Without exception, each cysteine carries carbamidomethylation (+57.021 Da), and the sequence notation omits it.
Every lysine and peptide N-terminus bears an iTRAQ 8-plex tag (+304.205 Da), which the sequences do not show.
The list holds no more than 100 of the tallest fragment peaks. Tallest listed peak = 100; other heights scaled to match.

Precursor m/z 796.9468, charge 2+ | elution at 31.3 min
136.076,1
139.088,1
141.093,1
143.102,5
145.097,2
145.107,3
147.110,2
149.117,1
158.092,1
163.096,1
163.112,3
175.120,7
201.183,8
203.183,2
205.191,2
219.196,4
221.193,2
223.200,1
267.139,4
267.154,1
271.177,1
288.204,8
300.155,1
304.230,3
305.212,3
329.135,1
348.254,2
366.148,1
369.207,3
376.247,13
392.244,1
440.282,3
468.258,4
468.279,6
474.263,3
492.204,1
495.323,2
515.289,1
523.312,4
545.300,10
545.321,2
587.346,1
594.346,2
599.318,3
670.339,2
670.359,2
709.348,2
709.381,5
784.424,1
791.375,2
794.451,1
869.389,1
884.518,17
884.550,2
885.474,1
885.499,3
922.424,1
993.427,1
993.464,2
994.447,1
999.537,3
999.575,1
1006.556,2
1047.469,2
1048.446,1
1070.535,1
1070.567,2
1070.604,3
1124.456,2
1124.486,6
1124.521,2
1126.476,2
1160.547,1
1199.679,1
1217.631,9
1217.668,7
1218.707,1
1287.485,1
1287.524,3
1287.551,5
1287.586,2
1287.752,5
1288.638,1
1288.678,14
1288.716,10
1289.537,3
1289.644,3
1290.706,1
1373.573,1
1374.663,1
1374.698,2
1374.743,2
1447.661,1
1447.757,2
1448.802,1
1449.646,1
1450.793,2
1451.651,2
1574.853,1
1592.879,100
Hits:
1. AFADSPIIGEIR, 99%
PTMs: only the fixed ones
Chemical formula: C65[13C]7H117N18[15N]O21
Mass error: -5.4 ppm
Explained intensity: 47%
Backbone bonds with an ion: 8 of 11
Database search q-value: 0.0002
Protein match: Uncharacterized protein (Ahy_A03g016212, A0A445E2J6)
Protein positions: 414-425
Organism: Arachis hypogaea
Neutral mass: 1591.879 Da
Order taken from the database: S5-I7, G9-E10
Ions assigned: 158.09 [y1-NH3]; 175.12 [y1]; 271.18 [y2-NH3]; 288.20 [y2]; 300.16 [int(IGE)]; 305.21 [tag ion]; 348.25 [a1]; 376.25 [b1]; 474.26 [y4]; 495.32 [a2]; 523.31 [b2]; 587.35 [y5]; 594.35 [b3]; 709.38 [b4]; 884.52 [y8]; 999.54 [y9]; 1006.56 [b7]; 1070.57 [y10]; 1217.67 [y11]; 1592.88 [prec]

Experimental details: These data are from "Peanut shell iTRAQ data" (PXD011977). The sample is from Arachis hypogaea. Recorded for this sample: run type: fraction series; material: shell; extract: high-pH reversed-phase peptide fraction; itraq channels: mixed treatment conditions. Proteins were digested with trypsin. Instrument | TripleTOF 5600.